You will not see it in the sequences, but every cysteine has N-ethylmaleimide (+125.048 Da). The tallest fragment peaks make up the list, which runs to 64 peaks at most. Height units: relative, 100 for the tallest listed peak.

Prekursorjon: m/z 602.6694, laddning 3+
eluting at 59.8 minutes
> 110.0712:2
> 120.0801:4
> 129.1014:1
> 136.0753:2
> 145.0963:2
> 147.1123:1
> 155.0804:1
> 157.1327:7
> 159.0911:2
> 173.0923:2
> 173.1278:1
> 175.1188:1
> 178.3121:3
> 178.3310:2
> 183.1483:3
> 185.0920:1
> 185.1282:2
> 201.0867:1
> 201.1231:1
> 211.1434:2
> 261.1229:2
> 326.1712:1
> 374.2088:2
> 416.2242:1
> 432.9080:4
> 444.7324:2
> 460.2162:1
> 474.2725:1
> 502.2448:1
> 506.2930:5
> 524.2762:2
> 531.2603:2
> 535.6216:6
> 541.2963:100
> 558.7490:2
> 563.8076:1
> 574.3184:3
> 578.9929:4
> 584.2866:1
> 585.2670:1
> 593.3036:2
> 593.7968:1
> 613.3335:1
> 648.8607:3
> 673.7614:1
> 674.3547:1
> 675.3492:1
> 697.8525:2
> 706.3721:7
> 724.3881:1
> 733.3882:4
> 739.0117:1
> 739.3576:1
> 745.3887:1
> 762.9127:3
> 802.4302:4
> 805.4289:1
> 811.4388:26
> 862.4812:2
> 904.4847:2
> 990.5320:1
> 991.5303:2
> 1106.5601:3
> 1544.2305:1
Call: ALPIDAVDTTRPRPAGR
P(correct): 99%
Competing matches: none
Mods: none | Calculated monoisotopic mass: 1804.9908 Da | Matched intensity: 65% | Bonds covered: 9 of 16 | Measured neutral mass: 1804.986 Da | Peptide ends: one end was not made by the enzyme | Order taken from the database: T9-G16
Matched peaks:
a2 157.1327
y1 175.1188
b2 185.1282
internal PID 326.1712
y9++ 506.2930
y15+++ 541.2963
y10++ 563.8076
y16+++ 578.9929
y11++ 613.3335
y12++ 648.8607
y13-NH3++ 697.8525
y13++ 706.3721
y14++ 762.9127
y15-H2O++ 802.4302
y15++ 811.4388

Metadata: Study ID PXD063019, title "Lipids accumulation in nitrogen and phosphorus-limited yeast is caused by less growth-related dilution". Species in the dataset: Yarrowia lipolytica and Rhodotorula toruloides. Sample details: strain: IFO0880; material: cells; method: label-free data-dependent acquisition, Orbitrap Fusion Lumos. The protease here was trypsin. The technique used to fragment the peptides was HCD.